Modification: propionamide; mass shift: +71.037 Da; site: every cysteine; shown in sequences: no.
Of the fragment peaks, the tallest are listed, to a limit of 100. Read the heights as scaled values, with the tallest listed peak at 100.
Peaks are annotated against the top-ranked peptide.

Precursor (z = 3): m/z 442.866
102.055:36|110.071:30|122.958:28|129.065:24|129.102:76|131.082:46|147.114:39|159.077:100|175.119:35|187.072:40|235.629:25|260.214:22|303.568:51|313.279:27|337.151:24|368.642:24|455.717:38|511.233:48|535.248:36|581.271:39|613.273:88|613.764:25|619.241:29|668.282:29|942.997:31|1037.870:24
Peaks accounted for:
mz,ion
159.077,b2
613.273,y11(2+)
129.102,y1-H2O
511.233,y9-H2O(2+)
131.082,a2
147.114,y1
581.271,y11-CH4SO(2+)
455.717,y8(2+)
102.055,imm. E
668.282,y6
Candidate peptides:
1. TGEENKEM[Oxidation]ASSK (90%)
Mods: oxidation on M8
Chemical formula: C51H87N15O24S
Share of listed intensity explained: 53%
Backbone bonds with an ion: 5 of 11
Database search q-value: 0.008
Measured neutral mass: 1325.576 Da
Residues whose order the peaks leave open: N5-K6, E7-S11

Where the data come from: The specimen is from Bos taurus. Recorded for this sample: strain: German Holstein; material: kidney cortex and medulla; medium: total mixed ration, 15% crude protein. The protein sample was treated with trypsin for digestion. Spectra were acquired on Q Exactive HF.